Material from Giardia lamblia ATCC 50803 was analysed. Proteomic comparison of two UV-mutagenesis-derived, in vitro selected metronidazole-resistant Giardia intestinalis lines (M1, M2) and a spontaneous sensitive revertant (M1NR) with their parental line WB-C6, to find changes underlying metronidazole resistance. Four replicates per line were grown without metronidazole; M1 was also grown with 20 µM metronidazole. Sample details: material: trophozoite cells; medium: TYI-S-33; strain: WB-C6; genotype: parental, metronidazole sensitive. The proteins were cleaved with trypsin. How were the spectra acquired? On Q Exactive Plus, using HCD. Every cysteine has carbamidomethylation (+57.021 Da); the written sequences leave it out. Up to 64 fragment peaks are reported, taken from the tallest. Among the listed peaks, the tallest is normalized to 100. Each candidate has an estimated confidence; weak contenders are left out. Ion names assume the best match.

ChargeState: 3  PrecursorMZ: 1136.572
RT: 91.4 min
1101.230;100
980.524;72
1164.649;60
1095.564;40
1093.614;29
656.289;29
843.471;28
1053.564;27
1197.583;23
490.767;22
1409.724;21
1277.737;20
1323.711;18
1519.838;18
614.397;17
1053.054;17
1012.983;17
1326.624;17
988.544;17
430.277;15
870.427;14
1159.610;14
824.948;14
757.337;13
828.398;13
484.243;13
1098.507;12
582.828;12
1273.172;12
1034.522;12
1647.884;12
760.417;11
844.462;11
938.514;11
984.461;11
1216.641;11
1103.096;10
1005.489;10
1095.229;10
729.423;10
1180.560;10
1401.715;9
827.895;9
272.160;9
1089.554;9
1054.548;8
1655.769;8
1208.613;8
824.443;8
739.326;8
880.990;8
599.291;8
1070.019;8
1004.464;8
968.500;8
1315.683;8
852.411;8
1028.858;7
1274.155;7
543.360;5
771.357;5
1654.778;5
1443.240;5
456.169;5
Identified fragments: 430.277 -> y_4, 543.360 -> y_5 +I, 614.397 -> y_6 +A, 729.423 -> y_7 +D, 843.471 -> y_8 +N, 980.524 -> y_9 +H, 490.767 -> y_9++, 1093.614 -> y_10 +I, 1164.649 -> y_11 +A, 582.828 -> y_11++, 1277.737 -> y_12 +I, 1519.838 -> y_14 +NQ, 760.417 -> y_14++, 1647.884 -> y_15 +Q, 824.443 -> y_15++, 880.990 -> y_16++ +L, 988.544 -> y_18++ +TN, 1053.054 -> y_19++ +E, 1159.610 -> y_21++ +NV, 1216.641 -> y_22++ +N, 1273.172 -> y_23++ +L, 1323.711 -> y_24++ +T, 272.160 -> b_3 +SLA, 824.948 -> y_15++ iso1, 1053.564 -> y_19++ iso1
Rank 1: SLAEMDDTLNNVETNLQNQIAIHNDAIAALR
Certainty: 0.99
Matched intensity: 47%
Bond coverage: 19 of 30
Organism: Giardia intestinalis
Precursor neutral mass: 3406.694 Da
Order not fixed by the main ion series: S1-A3, E4-D7, N11-V12, T14-N15, N18-Q19, A28-R31